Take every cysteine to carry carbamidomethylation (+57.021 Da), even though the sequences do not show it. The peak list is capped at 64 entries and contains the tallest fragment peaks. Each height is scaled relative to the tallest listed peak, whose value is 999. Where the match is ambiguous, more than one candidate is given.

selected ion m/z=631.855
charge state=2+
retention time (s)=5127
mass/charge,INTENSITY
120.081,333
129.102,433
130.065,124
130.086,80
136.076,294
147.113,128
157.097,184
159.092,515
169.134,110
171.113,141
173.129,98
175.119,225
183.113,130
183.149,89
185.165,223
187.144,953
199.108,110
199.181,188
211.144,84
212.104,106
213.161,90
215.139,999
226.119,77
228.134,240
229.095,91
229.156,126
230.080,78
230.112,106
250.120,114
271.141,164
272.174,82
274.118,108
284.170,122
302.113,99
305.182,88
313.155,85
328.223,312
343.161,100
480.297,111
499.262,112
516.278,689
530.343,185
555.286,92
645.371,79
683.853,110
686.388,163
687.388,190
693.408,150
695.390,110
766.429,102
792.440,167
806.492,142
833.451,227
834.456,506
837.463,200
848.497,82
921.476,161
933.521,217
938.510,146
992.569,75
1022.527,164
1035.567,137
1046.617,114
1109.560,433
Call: (+43.01)-INWIVNPVHK
Estimated probability: 75%
Identified fragments:
* 129.102 = a1
* 130.086 = y1-NH3
* 147.113 = y1
* 157.097 = b1
* 159.092 = imm W
* 271.141 = b2
* 284.170 = y2
* 480.297 = y4
* 693.408 = y6
* 806.492 = y7
* 992.569 = y8

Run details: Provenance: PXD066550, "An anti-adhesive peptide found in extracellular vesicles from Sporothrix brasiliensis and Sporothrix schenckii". The origin of the sample is Sporothrix sp. Proteolytic enzyme: trypsin. MS instrument: Orbitrap Exploris 480 | fragmentation: HCD.